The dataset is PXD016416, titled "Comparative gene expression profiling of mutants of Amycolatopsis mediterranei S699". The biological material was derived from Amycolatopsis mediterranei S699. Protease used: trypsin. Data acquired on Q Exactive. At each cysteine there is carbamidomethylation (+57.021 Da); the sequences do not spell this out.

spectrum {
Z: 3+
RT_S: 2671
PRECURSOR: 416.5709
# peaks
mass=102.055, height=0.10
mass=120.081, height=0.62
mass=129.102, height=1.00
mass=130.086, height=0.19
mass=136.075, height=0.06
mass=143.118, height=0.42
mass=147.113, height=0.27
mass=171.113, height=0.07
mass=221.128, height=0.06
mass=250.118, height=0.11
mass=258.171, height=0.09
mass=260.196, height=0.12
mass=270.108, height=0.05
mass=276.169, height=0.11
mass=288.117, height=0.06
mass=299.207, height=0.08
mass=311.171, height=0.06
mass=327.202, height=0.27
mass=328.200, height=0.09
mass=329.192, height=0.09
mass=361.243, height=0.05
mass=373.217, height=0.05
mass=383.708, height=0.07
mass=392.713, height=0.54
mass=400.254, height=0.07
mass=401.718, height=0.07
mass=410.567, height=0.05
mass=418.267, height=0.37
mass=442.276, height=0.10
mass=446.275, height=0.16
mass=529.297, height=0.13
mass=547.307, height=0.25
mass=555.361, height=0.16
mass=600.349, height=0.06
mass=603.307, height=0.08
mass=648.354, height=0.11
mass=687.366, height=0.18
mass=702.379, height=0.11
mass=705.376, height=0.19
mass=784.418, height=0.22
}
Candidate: FKGLPGTEGTLK
Posterior probability: 99%
Precursor mass error: -1.0 ppm
Bonds covered: 9 of 11
Protein: Small ribosomal subunit protein bS16 (rpsP, A0A9R0NTQ6)
Residues: 83-94
Protein's organism: Amycolatopsis mediterranei
Stretches of unproven order: F1-K2, G3-L4
Annotated peaks:
147.113,y1 +K
260.196,y2 +L
361.243,y3 +T
418.267,y4 +G
547.307,y5 +E
648.354,y6 +T
705.376,y7 +G
401.718,y8^2+ +P
276.169,b2 +FK
446.275,b4 +GL
600.349,b6 +PG
129.102,y1-18
130.086,y1-17
400.254,y4-18
529.297,y5-18
687.366,y7-18
784.418,y8-18
392.713,y8-18^2+
410.567,parent-18^3+
143.118,internal GL-28
171.113,internal GL
270.108,internal GTE-18
288.117,internal GTE
299.207,internal KGL
102.055,immonium E
120.081,immonium F